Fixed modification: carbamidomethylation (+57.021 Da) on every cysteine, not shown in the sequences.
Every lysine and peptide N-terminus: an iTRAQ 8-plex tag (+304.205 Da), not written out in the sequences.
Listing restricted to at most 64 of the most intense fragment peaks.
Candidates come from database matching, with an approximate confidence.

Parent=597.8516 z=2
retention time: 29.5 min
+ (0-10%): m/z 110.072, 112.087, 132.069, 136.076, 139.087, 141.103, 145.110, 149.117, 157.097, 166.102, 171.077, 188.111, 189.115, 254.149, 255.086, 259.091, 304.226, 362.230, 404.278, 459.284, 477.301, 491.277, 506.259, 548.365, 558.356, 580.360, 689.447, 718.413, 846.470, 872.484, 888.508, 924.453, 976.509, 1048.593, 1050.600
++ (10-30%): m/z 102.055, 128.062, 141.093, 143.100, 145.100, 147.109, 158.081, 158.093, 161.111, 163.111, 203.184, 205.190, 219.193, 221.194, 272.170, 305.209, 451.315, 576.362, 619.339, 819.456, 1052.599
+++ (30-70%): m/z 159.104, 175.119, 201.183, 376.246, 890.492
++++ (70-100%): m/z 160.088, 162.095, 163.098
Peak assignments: 175.119 is y1 +R, 506.259 is y4 +TTE, 619.339 is y5 +L, 718.413 is y6 +V, 819.456 is y7 +T, 376.246 is b1 +A, 477.301 is b2 +T, 576.362 is b3 +V, 689.447 is b4 +L, 158.093 is y1-17, 459.284 is b2-18, 558.356 is b3-18, 548.365 is a3, 102.055 is immonium E, 112.087 is immonium R-17
Peptide call: ATVLTTER - confident
Mods: only the fixed ones | Elemental formula: C44[13C]7H91N14[15N]O17 | Calculated mass: 1193.6923 Da | Error: -3.0 ppm | Matched intensity: 18% | Backbone bonds with an ion: 5 of 7 | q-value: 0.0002 | Protein match: Pre-mRNA-processing factor 19 (PRPF19, Q9UMS4) | Protein's organism: Homo sapiens | Neutral mass: 1193.689 Da

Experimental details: The sample material stems from Homo sapiens. Recorded for this sample: material: uterosacral ligament connective tissue. Protease for the digest: trypsin. These spectra were measured on Q Exactive.